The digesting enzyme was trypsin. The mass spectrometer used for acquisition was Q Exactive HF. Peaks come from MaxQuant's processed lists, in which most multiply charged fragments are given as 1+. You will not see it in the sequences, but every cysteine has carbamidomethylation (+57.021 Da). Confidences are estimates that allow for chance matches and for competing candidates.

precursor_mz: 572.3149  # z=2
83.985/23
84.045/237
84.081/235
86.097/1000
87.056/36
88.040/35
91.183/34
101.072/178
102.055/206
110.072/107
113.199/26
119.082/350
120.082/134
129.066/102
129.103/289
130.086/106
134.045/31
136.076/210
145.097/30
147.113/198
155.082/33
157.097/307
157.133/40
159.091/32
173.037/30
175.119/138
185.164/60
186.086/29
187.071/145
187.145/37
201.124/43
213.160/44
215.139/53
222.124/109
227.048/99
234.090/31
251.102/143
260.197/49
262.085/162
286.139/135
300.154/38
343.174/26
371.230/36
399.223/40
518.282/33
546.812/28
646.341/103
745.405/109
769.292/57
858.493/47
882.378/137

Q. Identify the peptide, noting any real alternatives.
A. VGELVQEELK
Confidence: firm, 99%

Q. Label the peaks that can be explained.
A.
147.113 → y1
260.197 → y2
518.282 → y4
646.341 → y5
745.405 → y6
858.493 → y7
157.097 → b2
286.139 → b3
399.223 → b4
130.086 → y1-NH3
371.230 → y3-H2O
129.103 → a2
185.164 → internal-LV-CO
187.071 → internal-GE
213.160 → internal-LV
300.154 → internal-GEL
84.045 → immonium E-H2O
84.081 → immonium K-NH3
86.097 → immonium L/I
101.072 → immonium Q
102.055 → immonium E

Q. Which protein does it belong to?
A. Isopenicillin N synthase-like Fe(2+) 2OG dioxygenase domain-containing protein (SMACR_02016, A0A8S9A2S8), residues 368 to 377.

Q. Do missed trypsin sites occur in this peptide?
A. None were missed.